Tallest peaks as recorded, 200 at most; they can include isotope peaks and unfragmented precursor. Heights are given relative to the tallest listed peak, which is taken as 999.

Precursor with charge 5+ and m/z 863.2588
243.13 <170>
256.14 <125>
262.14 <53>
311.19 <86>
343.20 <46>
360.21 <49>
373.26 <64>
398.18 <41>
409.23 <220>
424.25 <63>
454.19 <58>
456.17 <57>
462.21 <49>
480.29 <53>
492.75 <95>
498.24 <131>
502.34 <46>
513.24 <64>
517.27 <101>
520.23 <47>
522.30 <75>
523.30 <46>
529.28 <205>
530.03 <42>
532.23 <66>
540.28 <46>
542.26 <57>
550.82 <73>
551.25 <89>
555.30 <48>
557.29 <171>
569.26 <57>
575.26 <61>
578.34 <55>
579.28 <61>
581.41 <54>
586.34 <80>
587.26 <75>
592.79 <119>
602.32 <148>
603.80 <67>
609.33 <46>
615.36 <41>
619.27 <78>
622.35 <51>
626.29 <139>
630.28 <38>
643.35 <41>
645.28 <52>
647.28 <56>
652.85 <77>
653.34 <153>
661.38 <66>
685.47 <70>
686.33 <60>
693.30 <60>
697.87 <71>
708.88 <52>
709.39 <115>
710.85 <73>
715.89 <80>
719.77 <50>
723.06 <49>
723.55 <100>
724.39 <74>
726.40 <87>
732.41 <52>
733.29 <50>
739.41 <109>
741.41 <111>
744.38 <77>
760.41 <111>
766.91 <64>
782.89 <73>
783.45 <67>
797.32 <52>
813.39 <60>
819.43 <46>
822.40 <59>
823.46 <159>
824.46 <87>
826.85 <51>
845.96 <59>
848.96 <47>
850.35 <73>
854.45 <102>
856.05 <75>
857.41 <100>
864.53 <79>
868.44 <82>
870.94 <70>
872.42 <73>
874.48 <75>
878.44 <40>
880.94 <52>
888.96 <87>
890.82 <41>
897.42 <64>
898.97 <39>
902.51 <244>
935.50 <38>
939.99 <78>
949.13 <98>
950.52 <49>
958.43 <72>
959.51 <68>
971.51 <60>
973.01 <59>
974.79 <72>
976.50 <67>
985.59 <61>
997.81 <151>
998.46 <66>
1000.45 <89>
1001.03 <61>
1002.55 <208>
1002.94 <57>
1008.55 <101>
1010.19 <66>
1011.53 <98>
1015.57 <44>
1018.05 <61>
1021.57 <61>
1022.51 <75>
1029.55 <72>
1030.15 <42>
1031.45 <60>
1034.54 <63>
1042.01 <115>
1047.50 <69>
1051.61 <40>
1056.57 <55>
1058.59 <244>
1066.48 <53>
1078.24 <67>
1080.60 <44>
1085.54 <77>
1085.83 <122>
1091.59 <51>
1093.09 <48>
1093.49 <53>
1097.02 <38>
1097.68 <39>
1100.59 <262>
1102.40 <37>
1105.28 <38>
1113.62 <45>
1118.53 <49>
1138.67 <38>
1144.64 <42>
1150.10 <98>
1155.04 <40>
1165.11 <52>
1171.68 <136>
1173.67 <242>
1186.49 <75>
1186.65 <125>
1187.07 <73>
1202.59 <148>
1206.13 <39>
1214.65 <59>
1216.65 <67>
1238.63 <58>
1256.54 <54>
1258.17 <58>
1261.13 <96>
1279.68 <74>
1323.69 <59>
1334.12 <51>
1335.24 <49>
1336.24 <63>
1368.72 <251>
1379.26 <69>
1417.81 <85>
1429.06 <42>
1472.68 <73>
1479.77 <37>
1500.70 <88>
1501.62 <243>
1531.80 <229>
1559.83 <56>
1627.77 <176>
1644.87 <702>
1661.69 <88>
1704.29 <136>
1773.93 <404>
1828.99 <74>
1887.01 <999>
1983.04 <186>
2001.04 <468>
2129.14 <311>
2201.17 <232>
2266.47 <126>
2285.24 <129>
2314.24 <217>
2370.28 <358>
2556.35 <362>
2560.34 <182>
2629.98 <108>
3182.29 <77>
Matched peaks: y3 (409.23), y6 (760.41), y12++ (708.88), y13 (1531.80), y14 (1644.87), y15 (1773.93), y16 (1887.01), y18 (2129.14), y19++ (1100.59), y21 (2370.28), y22 (2556.35), y23++ (1335.24), b4 (502.34), b36++ (2001.04), y16-NH3++ (935.50), y18-NH3++ (1056.57), y19-H2O++ (1091.59), b18-NH3 (1983.04), QLT internal (343.20)
Assignment: LFLKDNGLVGIEEQSLWGLAELLELDLTSNQLTHLPHR
How sure: 90%
Modified residues: none
Formula: C195H311N51O59
Mass error: -7.6 ppm
Intensity explained: 25%
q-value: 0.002
Neutral mass: 4311.258 Da
Order taken from the database: L1-K4, D5-S15, G18-L19, E21-L22, L27-L32, T33-L35, H37-R38

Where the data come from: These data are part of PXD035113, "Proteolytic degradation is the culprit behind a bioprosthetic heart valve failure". Derived from Homo sapiens. The study asks which factors drive structural valve deterioration of bioprosthetic heart valves fixed with ethylene glycol diglycidyl ether (EGDE) instead of glutaraldehyde. Proteomes of EGDE-treated bioprosthetic valves explanted because of structural valve deterioration were compared with native aortic valves excised for calcific aortic valve disease. The digestion used trypsin. Source instrument: maXis.